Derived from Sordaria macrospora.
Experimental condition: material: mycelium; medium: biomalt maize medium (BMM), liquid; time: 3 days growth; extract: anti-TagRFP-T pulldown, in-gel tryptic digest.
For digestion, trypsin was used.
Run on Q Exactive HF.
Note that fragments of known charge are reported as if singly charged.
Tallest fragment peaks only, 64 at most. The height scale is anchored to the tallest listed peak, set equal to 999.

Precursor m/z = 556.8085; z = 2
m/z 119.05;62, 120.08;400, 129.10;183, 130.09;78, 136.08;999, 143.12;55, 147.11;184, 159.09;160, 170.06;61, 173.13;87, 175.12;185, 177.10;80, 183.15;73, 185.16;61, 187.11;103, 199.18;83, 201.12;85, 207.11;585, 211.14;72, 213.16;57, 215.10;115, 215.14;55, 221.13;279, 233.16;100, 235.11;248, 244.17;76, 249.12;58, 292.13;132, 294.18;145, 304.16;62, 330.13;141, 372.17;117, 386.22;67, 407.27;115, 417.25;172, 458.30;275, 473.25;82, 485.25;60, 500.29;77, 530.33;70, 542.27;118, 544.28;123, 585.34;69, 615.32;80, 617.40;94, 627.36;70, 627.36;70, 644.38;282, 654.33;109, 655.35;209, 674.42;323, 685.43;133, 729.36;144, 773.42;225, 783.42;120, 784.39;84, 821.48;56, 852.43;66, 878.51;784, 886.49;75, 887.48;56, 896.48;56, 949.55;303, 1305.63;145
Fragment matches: y1 147.11; y2 294.18; y3 407.27; y5 617.40; y6 674.42; y8 878.51; y9 949.55; b2 235.11; b3 292.13; y1-18 129.10; y1-17 130.09; a2 207.11; int(PI-28) 183.15; int(PI) 211.14; imm. F 120.08; imm. Y 136.08
Proposed sequence: YAGFGPILFK
Confidence in the match: secure
Modifications: none
Elemental formula: C57H81N11O12
Calculated monoisotopic mass: 1111.6066 Da
Precursor mass error: -3.7 ppm
Matched intensity: 48%
Backbone bonds with an ion: 8 of 9
Neutral mass: 1111.602 Da
Residues the ladder does not order: P6-I7